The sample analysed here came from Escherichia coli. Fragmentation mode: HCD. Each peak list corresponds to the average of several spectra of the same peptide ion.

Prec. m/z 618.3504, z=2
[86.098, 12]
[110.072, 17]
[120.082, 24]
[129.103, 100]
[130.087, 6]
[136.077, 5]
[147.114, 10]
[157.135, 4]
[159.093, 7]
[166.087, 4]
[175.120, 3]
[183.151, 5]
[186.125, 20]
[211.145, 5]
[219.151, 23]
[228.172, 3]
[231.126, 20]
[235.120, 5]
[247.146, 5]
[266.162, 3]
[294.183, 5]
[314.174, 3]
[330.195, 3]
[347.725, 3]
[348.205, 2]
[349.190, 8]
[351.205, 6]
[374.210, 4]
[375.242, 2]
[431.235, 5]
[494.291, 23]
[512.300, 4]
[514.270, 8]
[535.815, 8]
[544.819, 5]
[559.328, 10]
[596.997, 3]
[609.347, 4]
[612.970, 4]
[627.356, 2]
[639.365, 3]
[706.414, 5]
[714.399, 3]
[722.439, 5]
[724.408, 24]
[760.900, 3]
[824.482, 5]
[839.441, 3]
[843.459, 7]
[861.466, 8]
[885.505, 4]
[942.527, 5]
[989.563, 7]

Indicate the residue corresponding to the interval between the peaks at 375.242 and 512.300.
For a gap of 137.058, the match is histidine (H), with residue mass 137.059.

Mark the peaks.
y1 166.087; y2 294.183; y3 351.205; y4 514.270; y5 627.356; y6 724.408; y7 861.466; y7++ 431.235; y8 989.563; y9++ 544.819; b2 247.146; b3 375.242; b4 512.300; b6 722.439; b7 885.505; b8 942.527; b9++ 535.815; b4-H2O 494.291; a2 219.151; int PI-CO 183.151; int GK 186.125; int PI 211.145; int VK 228.172; int HP 235.120; int KH 266.162; int HPI 348.205; int YGK 349.190; int PIY 374.210; int PIYGK 559.328; immonium L/I 86.098; immonium H 110.072; immonium F 120.082; immonium Y 136.077

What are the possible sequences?
FVKHPIYGKF
ID confidence: 99%

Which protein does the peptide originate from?
Small ribosomal subunit protein uS17 (rpsQ, P0AG63), residues 28 to 37.